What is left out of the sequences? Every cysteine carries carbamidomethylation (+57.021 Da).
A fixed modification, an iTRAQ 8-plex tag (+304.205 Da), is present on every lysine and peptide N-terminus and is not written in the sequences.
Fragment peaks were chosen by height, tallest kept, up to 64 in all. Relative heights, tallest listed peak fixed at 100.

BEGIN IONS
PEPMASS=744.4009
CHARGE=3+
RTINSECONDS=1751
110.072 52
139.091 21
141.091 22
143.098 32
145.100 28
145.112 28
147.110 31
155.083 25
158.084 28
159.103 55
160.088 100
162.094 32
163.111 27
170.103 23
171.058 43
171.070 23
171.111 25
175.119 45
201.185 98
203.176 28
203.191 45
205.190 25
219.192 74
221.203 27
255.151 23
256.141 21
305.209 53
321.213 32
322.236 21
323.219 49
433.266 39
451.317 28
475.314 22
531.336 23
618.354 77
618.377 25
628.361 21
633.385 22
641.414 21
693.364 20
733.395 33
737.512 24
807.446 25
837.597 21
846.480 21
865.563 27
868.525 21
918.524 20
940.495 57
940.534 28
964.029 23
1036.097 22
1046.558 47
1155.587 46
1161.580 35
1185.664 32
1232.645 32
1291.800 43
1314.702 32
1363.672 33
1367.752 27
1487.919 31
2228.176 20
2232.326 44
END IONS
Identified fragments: 175.119 y1, 531.336 y5, 618.354 y6, 733.395 y7, 846.480 y8, 1046.558 y10, 1161.580 y11, 1363.672 y13, 737.512 b1, 1185.664 b5, 1314.702 b6, 693.364 b7++, 807.446 b9++, 1367.752 b7-H2O
Potential peptides:
  KMMADEALDSGLVSR: near certain, 99%
Monoisotopic mass: 2230.1911 Da
Error: -4.6 ppm
Share of listed intensity explained: 22%
Backbone bonds with an ion: 10 of 14
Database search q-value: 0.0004
Protein match: Delta(3,5)-Delta(2,4)-dienoyl-CoA isomerase, mitochondrial (Ech1, O35459)
Residues: 230-244
Precursor neutral mass: 2230.181 Da
Order not shown by the fragments: M3-A4, G11-S14

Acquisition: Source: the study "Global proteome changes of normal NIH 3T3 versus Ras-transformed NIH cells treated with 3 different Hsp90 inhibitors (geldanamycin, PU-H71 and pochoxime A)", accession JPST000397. The sample was sourced from Mus musculus. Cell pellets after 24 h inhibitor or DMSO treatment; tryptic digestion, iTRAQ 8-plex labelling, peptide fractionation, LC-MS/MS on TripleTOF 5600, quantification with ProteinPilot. Recorded for this sample: material: cultured fibroblast cells; time: 24 h treatment; medium: DMEM with 10% fetal bovine serum; mixed in run: normal NIH-3T3 and Ras-transformed NIH-3T3 cells treated with vehicle (DMSO), geldanamycin, PU-H71 or pochoxime A. Digestion protease: trypsin. Instrument | TripleTOF 5600.